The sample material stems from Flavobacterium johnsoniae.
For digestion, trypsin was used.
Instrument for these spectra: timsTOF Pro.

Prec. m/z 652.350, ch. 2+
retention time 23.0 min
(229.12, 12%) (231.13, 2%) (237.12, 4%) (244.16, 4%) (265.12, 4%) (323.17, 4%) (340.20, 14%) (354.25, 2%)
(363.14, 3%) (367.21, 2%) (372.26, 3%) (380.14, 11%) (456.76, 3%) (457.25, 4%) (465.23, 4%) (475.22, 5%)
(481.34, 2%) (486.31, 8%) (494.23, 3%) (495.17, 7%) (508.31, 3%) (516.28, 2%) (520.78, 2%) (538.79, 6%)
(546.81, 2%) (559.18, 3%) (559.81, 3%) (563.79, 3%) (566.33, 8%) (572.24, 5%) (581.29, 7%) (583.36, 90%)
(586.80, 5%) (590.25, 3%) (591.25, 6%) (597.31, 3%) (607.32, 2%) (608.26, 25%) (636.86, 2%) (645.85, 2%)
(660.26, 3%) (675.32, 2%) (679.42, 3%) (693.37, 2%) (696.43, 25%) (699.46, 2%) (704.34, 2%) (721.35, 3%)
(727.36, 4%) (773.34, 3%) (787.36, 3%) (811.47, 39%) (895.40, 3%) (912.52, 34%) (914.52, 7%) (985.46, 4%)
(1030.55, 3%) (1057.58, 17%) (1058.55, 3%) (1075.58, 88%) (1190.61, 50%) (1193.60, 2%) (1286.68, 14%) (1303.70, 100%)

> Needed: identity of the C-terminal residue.
K (lysine).

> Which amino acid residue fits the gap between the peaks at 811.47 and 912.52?
The residue mass of threonine (T) is 101.05, which matches the gap of 101.05.

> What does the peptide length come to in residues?
Length: 11 residues.

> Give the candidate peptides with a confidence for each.
IDYTDLPNKPK
Estimated confidence: 99%

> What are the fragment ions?
  244.16 y2
  372.26 y3
  486.31 y4
  583.36 y5
  696.43 y6
  811.47 y7
  912.52 y8
  456.76 y8^2
  1075.58 y9
  1190.61 y10
  229.12 b2
  608.26 b5
  721.35 b6
  354.25 y3-H2O
  566.33 y5-NH3
  679.42 y6-NH3
  1057.58 y9-H2O
  1058.55 y9-NH3
  586.80 y10-H2O^2
  475.22 b4-H2O
  590.25 b5-H2O
  1303.70 precursor
  265.12 internal YT
  340.20 internal PNK
  495.17 internal DYTD

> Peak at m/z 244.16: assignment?
The signal at m/z 244.16 is annotated y2: the last 2 residues (PK), charge 1+.